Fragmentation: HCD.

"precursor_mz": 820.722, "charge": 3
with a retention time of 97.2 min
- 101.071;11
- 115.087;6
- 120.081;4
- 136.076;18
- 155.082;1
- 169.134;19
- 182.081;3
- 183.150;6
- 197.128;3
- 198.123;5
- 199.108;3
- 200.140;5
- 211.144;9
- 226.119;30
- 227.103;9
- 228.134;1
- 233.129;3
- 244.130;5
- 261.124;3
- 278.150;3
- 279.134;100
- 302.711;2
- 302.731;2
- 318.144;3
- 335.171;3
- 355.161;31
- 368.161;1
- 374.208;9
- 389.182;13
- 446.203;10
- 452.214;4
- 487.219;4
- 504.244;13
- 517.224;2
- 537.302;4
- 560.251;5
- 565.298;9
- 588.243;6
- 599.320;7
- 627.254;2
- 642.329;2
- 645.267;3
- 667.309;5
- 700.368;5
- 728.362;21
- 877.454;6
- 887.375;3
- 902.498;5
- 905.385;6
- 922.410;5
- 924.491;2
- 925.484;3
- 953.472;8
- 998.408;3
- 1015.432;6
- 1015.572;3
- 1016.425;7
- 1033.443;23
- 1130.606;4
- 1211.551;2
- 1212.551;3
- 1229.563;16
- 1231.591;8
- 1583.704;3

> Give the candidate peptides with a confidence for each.
FGYGYGPYQPVPEQPLYPQPY
Assignment confidence: 99%

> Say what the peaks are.
101.071 = imm(Q), 120.081 = imm(F), 136.076 = imm(Y), 155.082 = int. GP, 169.134 = int. PV-CO, 182.081 = y(1)+, 183.150 = int. PL-CO, 197.128 = int. PV, 198.123 = int. QP-CO, 199.108 = int. PE-CO, 211.144 = int. PL, 226.119 = int. QP, 227.103 = int. PE, 261.124 = y(2)-H2O+, 279.134 = y(2)+, 318.144 = int. YGP, 355.161 = int. PEQ, 368.161 = b(3)+, 374.208 = int. PLY, 389.182 = y(3)-H2O+, 446.203 = int. GPYQ, 452.214 = int. PEQP, 487.219 = y(4)-NH3+, 504.244 = y(4)+, 560.251 = a(5)+, 565.298 = int. PEQPL, 588.243 = b(5)+, 599.320 = int. PLYPQ, 627.254 = b(6)-H2O+, 645.267 = b(6)+, 667.309 = y(5)+, 728.362 = int. PEQPLY, 877.454 = y(7)+, 887.375 = b(8)-H2O+, 905.385 = b(8)+, 1015.432 = b(9)-H2O+, 1033.443 = b(9)+, 1211.551 = b(11)-H2O+, 1212.551 = b(11)-H2O+ M+1, 1229.563 = b(11)+, 1231.591 = y(10)+, 1583.704 = b(14)+

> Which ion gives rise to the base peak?
The peak at m/z 279.134 is the ion y(2)+, which here means the last 2 residues (PY), charge 1+.

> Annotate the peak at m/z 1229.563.
The m/z 1229.563 peak is b(11)+, meaning the first 11 residues (FGYGYGPYQPV), charge 1+.